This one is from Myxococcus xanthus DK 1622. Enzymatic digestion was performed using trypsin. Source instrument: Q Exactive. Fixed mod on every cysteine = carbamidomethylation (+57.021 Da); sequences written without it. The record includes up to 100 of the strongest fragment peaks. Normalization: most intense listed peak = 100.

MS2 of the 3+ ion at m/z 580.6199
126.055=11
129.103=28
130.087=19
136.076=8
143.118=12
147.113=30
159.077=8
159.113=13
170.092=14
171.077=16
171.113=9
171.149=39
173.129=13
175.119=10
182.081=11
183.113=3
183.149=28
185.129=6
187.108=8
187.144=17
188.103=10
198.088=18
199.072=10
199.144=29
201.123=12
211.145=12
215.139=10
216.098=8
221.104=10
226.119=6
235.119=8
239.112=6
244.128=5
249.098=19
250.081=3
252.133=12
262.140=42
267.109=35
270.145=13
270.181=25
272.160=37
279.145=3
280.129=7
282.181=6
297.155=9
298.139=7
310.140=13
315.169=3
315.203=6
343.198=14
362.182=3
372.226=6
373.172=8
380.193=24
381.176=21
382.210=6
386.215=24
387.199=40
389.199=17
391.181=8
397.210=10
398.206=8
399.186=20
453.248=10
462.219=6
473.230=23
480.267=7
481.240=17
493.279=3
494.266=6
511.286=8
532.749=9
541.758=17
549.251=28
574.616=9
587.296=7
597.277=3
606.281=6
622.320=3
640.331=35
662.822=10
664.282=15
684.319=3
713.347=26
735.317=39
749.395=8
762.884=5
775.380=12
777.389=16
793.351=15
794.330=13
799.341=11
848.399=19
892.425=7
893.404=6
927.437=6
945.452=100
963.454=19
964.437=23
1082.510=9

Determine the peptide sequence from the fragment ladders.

A precursor at m/z 580.6199 with charge 3+ means a neutral mass of 1738.838 Da.

Here is the y series, read from the C-terminus and starting from water plus a proton (19.018):
y1 147.113: +128.095 = K
y2 262.140: +115.027 = D
y3 391.181: +129.041 = E
y4 462.219: +71.038 = A
y5 549.251: +87.032 = S
y6 664.282: +115.031 = D
y7 735.317: +71.035 = A
y8 848.399: +113.082 = L/I
y9 945.452: +97.053 = P
y10 1082.510: +137.058 = H
Gap from the last y ion to MH+: 657.34 = a stretch that the mass alone does not identify

b series, reading in from the N-terminus, initial value a proton (1.007):
b2 216.098: +215.091 = maybe N + T, or Q + S; order not shown
b3 315.169: +99.071 = V

Given the precursor mass, the b ion at 315.169 and the y ion at 1082.510 break bonds that are 343.17 apart: a stretch that the mass alone does not identify

So far the sequence reads [gap 215.091]V[gap 343.17]HPLADSAEDK, with masses in place of the unread parts. Any L could be I.

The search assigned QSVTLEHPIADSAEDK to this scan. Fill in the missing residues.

QS accounts for the 215.091 gap (calc. 215.091).
TLE accounts for the 343.17 gap (calc. 343.174).
Its calculated mass is 1738.837 Da, and the precursor gives 1738.838.

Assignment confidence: near certain
Peak assignments: 129.103 -> y1-H2O, 130.087 -> y1-NH3, 147.113 -> y1, 159.077 -> SA internal, 159.113 -> SV-CO internal, 173.129 -> VT-CO internal, 183.113 -> VT-H2O internal, 183.149 -> PI-CO internal, 185.129 -> IA internal, 187.108 -> SV internal, 187.144 -> TL-CO internal, 188.103 -> a2, 198.088 -> b2-H2O, 199.072 -> b2-NH3, 201.123 -> VT internal, 211.145 -> PI internal, 215.139 -> TL internal, 216.098 -> b2, 235.119 -> HP internal, 239.112 -> EH-CO internal, 244.128 -> y2-H2O, 249.098 -> EH-H2O internal, 262.140 -> y2, 267.109 -> EH internal, 282.181 -> PIA internal, 297.155 -> b3-H2O, 298.139 -> b3-NH3, 315.169 -> b3, 362.182 -> LEH-H2O internal, 373.172 -> y3-H2O, 380.193 -> LEH internal, 389.199 -> b7-H2O++, 391.181 -> y3, 397.210 -> PIAD internal, 398.206 -> b7++, 399.186 -> b4-NH3, 462.219 -> y4, 473.230 -> y9++, 481.240 -> TLEH internal, 494.266 -> b9-H2O++, 511.286 -> b5-H2O, 532.749 -> y10-H2O++, 541.758 -> y10++, 549.251 -> y5, 574.616 -> prec-H2O+++, 587.296 -> b11-H2O++, 597.277 -> y11-H2O++, 606.281 -> y11++, 640.331 -> b6-H2O, 662.822 -> y12++, 664.282 -> y6, 713.347 -> y13++, 735.317 -> y7, 762.884 -> y14++, 777.389 -> b7-H2O, 848.399 -> y8, 927.437 -> y9-H2O, 945.452 -> y9, 1082.510 -> y10
Apparently also in the isolation window: VVAVEYDPNR [z=2] - 175.119 -> y1, 199.144 -> b2, 270.181 -> b3, 386.215 -> y3, 793.351 -> y6, 963.454 -> y8